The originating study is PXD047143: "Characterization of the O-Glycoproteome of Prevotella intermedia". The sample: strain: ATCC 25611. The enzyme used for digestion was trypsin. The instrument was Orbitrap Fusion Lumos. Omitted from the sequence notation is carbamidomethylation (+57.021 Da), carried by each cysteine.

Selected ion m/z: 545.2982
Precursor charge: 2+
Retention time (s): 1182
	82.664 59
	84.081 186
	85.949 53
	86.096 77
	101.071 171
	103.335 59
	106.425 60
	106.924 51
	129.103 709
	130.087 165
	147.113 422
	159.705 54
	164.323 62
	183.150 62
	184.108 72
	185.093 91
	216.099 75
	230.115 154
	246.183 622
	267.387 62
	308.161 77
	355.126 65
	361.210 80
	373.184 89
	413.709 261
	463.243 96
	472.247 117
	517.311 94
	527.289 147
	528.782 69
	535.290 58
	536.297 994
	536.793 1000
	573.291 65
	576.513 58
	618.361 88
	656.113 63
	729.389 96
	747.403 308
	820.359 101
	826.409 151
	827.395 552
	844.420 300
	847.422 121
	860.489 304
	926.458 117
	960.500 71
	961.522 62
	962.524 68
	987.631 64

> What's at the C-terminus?
K (lysine).

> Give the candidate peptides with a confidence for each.
QTIETRDVK
Confidence: 99%
Close rivals: -

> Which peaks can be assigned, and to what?
147.113 (y1 +K), 246.183 (y2 +V), 361.210 (y3 +D), 517.311 (y4 +R), 618.361 (y5 +T), 747.403 (y6 +E), 860.489 (y7 +I), 230.115 (b2 +QT), 472.247 (b4 +IE), 573.291 (b5 +T), 729.389 (b6 +R), 844.420 (b7 +D), 129.103 (y1-H2O), 130.087 (y1-NH3), 826.409 (b7-H2O), 827.395 (b7-NH3), 413.709 (b7-H2O^2), 926.458 (b8-NH3), 463.243 (b8-H2O^2), 101.071 (a1), 536.297 (prec-H2O^2), 536.793 (prec-NH3^2), 373.184 (int. TRD), 84.081 (imm. K-NH3), 86.096 (imm. L/I)

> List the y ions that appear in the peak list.
y1, y2, y3, y4, y5, y6 and y7.

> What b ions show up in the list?
b2, b4, b5, b6 and b7.

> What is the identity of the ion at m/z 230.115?
The annotation at m/z 230.115 is b2, which stands for the first 2 residues (QT), charge 1+.